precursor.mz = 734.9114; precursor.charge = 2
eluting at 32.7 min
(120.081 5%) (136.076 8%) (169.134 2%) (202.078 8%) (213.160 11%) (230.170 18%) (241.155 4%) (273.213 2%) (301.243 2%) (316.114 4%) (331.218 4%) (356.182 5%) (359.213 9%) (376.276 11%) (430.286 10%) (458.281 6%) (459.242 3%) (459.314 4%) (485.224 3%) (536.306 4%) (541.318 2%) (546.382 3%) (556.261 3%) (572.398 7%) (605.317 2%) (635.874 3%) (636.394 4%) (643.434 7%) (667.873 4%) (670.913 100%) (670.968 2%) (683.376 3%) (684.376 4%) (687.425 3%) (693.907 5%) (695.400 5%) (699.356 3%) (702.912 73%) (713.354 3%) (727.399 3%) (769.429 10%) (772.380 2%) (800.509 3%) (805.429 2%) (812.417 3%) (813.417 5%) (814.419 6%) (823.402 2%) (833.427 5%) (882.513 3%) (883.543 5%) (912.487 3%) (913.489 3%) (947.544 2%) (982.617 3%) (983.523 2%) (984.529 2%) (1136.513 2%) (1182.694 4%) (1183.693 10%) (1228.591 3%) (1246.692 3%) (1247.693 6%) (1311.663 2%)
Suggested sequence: [+229.1629]-EVM[+15.9949]LDLM[+15.9949]K[+229.1629] (prob. 90%)
PTMs: a TMT 6/10/11-plex tag on the N-terminus, oxidation on M3, oxidation on M7 and a TMT 6/10/11-plex tag on K8; Formula: C58[13C]8H115N11[15N]2O19S2; Error: -0.0 ppm; Share of listed intensity explained: 39%; Protein match: Pyruvate kinase (pyk, A0A411DI40); Measured neutral mass: 1467.808 Da; Order taken from the database: L4-D5, L6-M7
Peaks accounted for:
(120.081 5%)[none] (136.076 8%)[none] (169.134 2%)[none] (202.078 8%)[none] (213.160 11%)[none] (230.170 18%)[intact tag] (241.155 4%)[none] (273.213 2%)[none] (301.243 2%)[none] (316.114 4%)[none] (331.218 4%)[a1] (356.182 5%)[none] (359.213 9%)[b1] (376.276 11%)[y1] (430.286 10%)[a2] (458.281 6%)[b2] (459.242 3%)[none] (459.314 4%)[y2-CH4SO] (485.224 3%)[none] (536.306 4%)[none] (541.318 2%)[b3-CH4SO] (546.382 3%)[none] (556.261 3%)[none] (572.398 7%)[y3-CH4SO] (605.317 2%)[b3] (635.874 3%)[none] (636.394 4%)[y3] (643.434 7%)[none] (667.873 4%)[none] (670.913 100%)[none] (670.968 2%)[none] (683.376 3%)[none] (684.376 4%)[none] (687.425 3%)[y4-CH4SO] (693.907 5%)[none] (695.400 5%)[none] (699.356 3%)[none] (702.912 73%)[parent-CH4SO 2+] (713.354 3%)[none] (727.399 3%)[none] (769.429 10%)[b5-CH4SO] (772.380 2%)[none] (800.509 3%)[y5-CH4SO] (805.429 2%)[a5] (812.417 3%)[none] (813.417 5%)[none] (814.419 6%)[none] (823.402 2%)[none] (833.427 5%)[b5] (882.513 3%)[b6-CH4SO] (883.543 5%)[none] (912.487 3%)[none] (913.489 3%)[none] (947.544 2%)[y6-CH4SO] (982.617 3%)[none] (983.523 2%)[none] (984.529 2%)[none] (1136.513 2%)[none] (1182.694 4%)[none] (1183.693 10%)[none] (1228.591 3%)[none] (1246.692 3%)[none] (1247.693 6%)[none] (1311.663 2%)[none]

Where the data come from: The origin of the sample is Chryseobacterium sp. P567. Sample conditions: strain: WX1; material: cells; time: 24 h; medium: doxycycline degradation medium. Protease used: trypsin. Instrument = Orbitrap Exploris 480; fragmentation = HCD.